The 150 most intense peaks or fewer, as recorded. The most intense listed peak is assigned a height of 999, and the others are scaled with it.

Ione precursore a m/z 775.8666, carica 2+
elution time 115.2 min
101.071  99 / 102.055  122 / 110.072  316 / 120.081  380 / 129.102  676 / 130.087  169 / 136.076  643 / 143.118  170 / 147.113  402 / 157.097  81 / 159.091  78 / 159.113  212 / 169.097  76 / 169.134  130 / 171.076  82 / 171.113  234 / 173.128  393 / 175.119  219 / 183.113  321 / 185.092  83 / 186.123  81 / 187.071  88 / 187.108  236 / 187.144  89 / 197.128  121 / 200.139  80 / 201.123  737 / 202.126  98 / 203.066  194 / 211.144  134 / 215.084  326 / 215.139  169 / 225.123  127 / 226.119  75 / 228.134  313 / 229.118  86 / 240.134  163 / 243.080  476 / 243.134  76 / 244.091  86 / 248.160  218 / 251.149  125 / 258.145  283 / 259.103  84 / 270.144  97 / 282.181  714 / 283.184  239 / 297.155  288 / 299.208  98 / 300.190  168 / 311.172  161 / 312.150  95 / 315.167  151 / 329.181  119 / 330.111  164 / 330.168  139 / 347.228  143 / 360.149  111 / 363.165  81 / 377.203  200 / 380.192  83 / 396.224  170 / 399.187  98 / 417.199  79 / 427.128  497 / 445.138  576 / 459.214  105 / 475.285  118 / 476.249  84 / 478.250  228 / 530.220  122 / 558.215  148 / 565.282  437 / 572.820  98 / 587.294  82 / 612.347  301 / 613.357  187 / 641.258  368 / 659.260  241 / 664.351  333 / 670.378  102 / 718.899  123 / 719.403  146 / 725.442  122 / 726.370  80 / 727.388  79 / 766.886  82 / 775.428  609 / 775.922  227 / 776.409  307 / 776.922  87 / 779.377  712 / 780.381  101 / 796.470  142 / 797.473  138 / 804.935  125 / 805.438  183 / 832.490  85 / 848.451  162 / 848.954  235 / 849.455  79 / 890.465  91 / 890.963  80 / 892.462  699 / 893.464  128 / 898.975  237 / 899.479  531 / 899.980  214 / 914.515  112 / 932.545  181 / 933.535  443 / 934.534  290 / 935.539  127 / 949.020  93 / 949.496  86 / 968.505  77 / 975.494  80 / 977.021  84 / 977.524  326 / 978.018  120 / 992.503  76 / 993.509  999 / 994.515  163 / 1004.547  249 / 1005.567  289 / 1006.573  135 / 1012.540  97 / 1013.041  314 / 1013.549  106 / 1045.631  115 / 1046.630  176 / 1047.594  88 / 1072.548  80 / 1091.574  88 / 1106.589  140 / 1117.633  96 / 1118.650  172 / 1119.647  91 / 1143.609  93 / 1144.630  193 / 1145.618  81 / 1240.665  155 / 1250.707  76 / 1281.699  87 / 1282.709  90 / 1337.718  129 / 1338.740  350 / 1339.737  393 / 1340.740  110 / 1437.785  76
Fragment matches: imm E = 102.06 | y1-H2O = 129.10 | y1-NH3 = 130.09 | y1 = 147.11 | a2 = 215.08 | b2 = 243.08 | y2-H2O = 258.15 | b3 = 330.11 | int DLT = 330.17 | y3 = 377.20 | int SDLT = 417.20 | b4-H2O = 427.13 | b4 = 445.14 | y4 = 478.25 | y5 = 565.28 | b6-H2O = 641.26 | y6 = 664.35 | y7 = 779.38 | y7 iso1 = 780.38 | y8 = 892.46 | y8 iso1 = 893.46 | y9-H2O = 975.49 | y9 = 993.51 | y9 iso1 = 994.52 | y10 = 1106.59
Candidate: C[Pyro-carbamidomethyl]VSDLTLDVSTTEK (75%)
Precursor neutral mass: 1549.719 Da

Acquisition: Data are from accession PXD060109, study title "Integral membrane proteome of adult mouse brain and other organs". Sample organism: Mus musculus. Sample conditions: genotype: wild type; material: bladder; extract: integral membrane fraction (carbonate-extracted); time: adult. Digestion protease: trypsin.